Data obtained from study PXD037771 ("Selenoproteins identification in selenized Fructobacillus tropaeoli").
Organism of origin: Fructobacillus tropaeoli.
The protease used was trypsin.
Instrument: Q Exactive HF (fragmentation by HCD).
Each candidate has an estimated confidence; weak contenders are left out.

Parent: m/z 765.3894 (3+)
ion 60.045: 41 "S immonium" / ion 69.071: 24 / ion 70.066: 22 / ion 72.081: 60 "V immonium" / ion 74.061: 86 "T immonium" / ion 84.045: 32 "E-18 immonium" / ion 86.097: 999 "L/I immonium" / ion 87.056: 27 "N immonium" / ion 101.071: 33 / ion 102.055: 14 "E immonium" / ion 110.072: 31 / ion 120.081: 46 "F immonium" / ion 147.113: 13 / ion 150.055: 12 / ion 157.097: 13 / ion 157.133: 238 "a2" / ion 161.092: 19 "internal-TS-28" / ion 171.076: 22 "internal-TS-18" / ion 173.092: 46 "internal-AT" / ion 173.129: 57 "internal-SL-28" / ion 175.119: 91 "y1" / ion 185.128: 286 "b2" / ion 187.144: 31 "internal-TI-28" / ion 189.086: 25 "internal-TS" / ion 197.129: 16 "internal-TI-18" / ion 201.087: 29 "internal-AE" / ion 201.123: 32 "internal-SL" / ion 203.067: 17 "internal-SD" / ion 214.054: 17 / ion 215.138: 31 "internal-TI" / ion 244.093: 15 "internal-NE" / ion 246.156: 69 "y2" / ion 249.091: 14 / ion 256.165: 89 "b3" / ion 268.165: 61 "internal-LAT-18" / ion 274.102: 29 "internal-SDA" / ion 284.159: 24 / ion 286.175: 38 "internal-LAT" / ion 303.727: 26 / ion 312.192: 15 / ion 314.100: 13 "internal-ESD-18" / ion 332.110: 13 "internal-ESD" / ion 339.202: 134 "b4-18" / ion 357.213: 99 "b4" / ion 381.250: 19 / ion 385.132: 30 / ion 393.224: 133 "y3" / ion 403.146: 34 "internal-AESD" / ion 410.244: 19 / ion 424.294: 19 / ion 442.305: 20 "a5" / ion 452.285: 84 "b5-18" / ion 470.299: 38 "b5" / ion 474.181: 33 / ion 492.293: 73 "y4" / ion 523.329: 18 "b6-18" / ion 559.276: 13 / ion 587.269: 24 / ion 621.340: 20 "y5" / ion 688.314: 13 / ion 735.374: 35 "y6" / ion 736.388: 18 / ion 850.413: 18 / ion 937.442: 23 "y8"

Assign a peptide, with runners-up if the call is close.
ALATIAESDAITSLSDNEVFAR
Chance of being right: 99%